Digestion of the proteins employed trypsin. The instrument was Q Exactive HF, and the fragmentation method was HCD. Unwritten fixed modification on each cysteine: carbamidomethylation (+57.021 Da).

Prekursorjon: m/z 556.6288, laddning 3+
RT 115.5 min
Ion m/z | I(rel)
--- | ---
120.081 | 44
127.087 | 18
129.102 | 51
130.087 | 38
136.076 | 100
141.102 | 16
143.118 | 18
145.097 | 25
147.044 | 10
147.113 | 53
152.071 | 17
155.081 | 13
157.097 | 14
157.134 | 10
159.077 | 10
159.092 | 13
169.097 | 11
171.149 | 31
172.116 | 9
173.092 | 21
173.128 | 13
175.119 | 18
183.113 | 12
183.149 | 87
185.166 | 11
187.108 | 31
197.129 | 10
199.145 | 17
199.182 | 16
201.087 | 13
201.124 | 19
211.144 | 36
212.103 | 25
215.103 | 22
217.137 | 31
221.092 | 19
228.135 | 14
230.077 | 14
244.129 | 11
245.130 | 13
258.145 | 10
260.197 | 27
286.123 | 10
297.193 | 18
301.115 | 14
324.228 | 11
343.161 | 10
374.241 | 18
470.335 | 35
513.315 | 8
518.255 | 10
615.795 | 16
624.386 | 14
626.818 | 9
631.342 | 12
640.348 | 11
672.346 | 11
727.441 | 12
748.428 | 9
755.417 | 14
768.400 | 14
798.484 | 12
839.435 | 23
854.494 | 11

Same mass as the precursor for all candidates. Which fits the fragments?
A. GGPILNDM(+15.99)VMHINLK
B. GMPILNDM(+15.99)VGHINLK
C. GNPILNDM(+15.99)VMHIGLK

Best fit: A
Looking at matched b and y ions, we get 9 for A, 5 for B and 2 for C.

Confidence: 0.99
Fragment ions: y1 = 147.113; y2 = 260.197; y3 = 374.241; y5 = 624.386; y6 = 755.417; y7 = 854.494; y10++ = 615.795; y11++ = 672.346; b3 = 212.103; y1-H2O = 129.102; y1-NH3 = 130.087; y11-CH4SO++ = 640.348; y13-H2O++ = 768.400